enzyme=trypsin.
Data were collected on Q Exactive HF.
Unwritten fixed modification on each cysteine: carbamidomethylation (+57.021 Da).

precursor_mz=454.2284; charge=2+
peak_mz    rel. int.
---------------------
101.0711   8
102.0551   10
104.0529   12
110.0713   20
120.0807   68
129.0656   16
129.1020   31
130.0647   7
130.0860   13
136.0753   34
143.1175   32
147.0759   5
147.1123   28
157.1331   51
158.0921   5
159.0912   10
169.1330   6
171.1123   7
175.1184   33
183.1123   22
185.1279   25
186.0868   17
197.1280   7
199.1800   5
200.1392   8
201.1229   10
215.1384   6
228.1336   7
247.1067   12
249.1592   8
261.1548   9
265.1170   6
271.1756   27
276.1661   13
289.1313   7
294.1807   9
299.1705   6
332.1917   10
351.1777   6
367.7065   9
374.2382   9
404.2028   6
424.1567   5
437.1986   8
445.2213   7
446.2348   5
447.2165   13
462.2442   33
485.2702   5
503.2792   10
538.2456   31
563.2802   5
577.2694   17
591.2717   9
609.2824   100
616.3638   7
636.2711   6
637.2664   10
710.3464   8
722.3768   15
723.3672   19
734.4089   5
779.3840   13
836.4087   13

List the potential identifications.
AGGIATMMR - very high, 99%

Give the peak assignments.
a(2) (101.0711) | immonium M (104.0529) | b(2) (129.0656) | a(3) (158.0921) | y(1) (175.1184) | b(3) (186.0868) | GGI internal (228.1336) | a(4) (271.1756) | y(2)-NH3 (289.1313) | b(4) (299.1705) | y(3) (437.1986) | precursor-H2O++ (445.2213) | y(4) (538.2456) | y(5)-H2O (591.2717) | y(5) (609.2824) | y(7) (779.3840) | y(8) (836.4087)